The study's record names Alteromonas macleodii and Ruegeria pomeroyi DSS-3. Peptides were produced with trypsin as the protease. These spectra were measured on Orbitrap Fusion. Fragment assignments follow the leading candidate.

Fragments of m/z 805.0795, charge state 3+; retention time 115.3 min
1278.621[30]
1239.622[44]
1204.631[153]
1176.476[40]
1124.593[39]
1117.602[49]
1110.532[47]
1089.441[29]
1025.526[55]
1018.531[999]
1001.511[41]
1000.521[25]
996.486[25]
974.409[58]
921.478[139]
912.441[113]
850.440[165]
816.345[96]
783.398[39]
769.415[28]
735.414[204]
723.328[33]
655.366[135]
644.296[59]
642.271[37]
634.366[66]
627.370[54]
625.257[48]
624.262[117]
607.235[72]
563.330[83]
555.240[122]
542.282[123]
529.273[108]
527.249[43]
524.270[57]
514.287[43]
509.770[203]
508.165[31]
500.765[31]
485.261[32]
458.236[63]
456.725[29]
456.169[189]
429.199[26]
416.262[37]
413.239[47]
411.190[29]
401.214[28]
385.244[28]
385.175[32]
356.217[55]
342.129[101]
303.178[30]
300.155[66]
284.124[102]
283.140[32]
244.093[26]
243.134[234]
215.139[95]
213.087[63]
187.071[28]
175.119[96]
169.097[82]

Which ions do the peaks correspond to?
{"y1": 175.119, "y2": 303.178, "y3": 416.262, "y4": 563.330, "y5": 634.366, "y6": 735.414, "y7": 850.440, "y8": 921.478, "y9": 1018.531, "y9++": 509.770, "y10": 1117.602, "y11": 1204.631, "b2": 243.134, "b3": 356.217, "b4": 485.261, "b5": 542.282, "b6": 655.366, "b9": 996.486, "b10": 1110.532, "y9-H2O": 1000.521, "y9-NH3": 1001.511, "y9-H2O++": 500.765, "b5-H2O": 524.270, "b12-H2O": 1278.621, "a2": 215.139, "a5": 514.287, "a6": 627.370, "int. PA": 169.097, "int. PD": 213.087, "int. EN": 244.093, "int. PAD": 284.124, "int. LEG": 300.155, "int. PDE": 342.129, "int. LEGL": 413.239, "int. ELEG": 429.199, "int. PDEN": 456.169, "int. PDENV": 555.240, "int. PDENVS": 642.271}

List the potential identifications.
IELEGLPDENVSVPADTAFLQR, almost certain
Probable second peptide in the scan: GERPTLEEIVDKIGPFTSASDGTGDDAGPER (4+), giving b2 187.071, y3 401.214, y4 458.236, y5 529.273, y6 644.296, b7 783.398, y8 816.345, b8 912.441, b9 1025.526, y11 1089.441, b10 1124.593, y12 1176.476, b11 1239.622